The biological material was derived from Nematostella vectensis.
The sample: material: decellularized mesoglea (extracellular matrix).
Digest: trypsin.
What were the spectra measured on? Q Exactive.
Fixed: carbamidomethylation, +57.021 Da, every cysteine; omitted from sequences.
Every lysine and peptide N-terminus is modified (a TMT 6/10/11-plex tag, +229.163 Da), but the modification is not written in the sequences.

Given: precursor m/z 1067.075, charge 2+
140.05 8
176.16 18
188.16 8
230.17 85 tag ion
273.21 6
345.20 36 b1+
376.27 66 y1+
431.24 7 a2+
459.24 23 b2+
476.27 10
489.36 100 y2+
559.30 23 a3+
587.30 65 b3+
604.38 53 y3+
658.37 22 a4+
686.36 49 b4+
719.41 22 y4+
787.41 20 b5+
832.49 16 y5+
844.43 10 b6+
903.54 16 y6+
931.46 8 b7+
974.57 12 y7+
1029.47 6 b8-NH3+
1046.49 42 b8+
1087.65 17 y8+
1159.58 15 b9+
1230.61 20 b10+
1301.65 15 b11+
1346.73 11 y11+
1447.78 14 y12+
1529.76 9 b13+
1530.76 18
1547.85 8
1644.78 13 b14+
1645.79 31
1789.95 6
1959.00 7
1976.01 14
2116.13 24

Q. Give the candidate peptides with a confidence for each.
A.
1. DNQVTGSDLAAIDDIK	0.99

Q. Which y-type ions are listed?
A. y1, y2, y3, y4, y5, y6, y7, y8, y11 and y12.

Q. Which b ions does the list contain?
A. b1, b2, b3, b4, b5, b6, b7, b8, b9, b10, b11, b13 and b14.

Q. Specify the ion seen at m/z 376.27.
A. The peak at m/z 376.27 is the ion y1+, which here means the last residue (K), charge 1+.

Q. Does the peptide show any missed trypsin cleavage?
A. Count: 0.